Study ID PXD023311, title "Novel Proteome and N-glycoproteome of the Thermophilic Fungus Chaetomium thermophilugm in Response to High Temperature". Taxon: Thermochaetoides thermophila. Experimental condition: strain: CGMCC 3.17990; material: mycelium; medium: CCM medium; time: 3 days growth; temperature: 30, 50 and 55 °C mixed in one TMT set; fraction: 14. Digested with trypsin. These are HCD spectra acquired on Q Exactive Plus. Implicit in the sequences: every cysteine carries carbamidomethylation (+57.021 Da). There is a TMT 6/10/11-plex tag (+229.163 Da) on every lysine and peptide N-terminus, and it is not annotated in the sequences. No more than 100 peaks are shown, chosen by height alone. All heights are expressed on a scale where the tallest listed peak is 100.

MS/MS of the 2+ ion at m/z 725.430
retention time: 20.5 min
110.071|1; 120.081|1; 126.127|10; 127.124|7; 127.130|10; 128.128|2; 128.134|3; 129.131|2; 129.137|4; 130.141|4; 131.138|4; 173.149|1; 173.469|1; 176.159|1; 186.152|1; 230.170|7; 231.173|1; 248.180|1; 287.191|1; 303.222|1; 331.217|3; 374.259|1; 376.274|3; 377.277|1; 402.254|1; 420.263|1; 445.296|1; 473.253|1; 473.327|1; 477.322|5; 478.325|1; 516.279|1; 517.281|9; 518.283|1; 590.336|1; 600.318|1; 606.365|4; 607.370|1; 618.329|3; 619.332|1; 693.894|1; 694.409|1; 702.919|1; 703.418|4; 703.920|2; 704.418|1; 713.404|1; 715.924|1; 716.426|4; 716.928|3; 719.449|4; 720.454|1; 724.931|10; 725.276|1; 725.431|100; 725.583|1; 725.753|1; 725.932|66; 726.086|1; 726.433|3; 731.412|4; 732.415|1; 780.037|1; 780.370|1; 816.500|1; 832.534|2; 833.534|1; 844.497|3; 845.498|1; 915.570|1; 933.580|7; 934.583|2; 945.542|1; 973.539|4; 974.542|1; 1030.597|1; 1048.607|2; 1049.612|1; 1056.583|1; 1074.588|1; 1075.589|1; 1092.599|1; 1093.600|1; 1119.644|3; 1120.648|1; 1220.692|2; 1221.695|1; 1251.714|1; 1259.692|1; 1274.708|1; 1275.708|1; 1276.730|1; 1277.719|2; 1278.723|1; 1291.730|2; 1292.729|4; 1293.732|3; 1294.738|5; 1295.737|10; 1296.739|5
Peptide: TADTLLETK (99%)
Molecular formula: C58[13C]8H114N12[15N]2O21 | Monoisotopic mass: 1448.8492 Da | Share of listed intensity explained: 83% | Bonds covered: 8 of 8 | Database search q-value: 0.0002 | Protein match: EXPERA domain-containing protein (CTHT_0039650, G0S4C2) | Residues: 195-203 | Species: Chaetomium thermophilum | Measured neutral mass: 1448.845 Da
Marked peaks:
y1	376.27
y2	477.32
y3	606.37
y4	719.45
y5	832.53
y6	933.58
y7	1048.61
y8	1119.64
b1	331.22
b2	402.25
b3	517.28
b4	618.33
b5	731.41
b6	844.50
b7	973.54
b8	1074.59
y6-18	915.57
y7-18	1030.60
b4-18	600.32
b5-18	713.40
b8-18	1056.58
a1	303.22
a2	374.26
a4	590.34
a5	703.42
a6	816.50
a7	945.54
precursor-18^2	716.43
precursor^2	725.43
intact tag	230.17
reporter ion	126.13
reporter ion	127.12
reporter ion	127.13
reporter ion	128.13
reporter ion	128.13
reporter ion	129.13
reporter ion	129.14
reporter ion	130.14
reporter ion	131.14
intact tag isotope	231.17
y1 isotope	377.28
y2 isotope	478.33
b3 isotope	518.28
y3 isotope	607.37
b4 isotope	619.33
a5 isotope	704.42
precursor-18^2 isotope	716.93
y4 isotope	720.45
precursor^2 isotope	725.93
precursor^2 2nd isotope	726.43
b5 isotope	732.42
y5 isotope	833.53
b6 isotope	845.50
y6 isotope	934.58
b7 isotope	974.54
y7 isotope	1049.61
b8 isotope	1075.59
y8 isotope	1120.65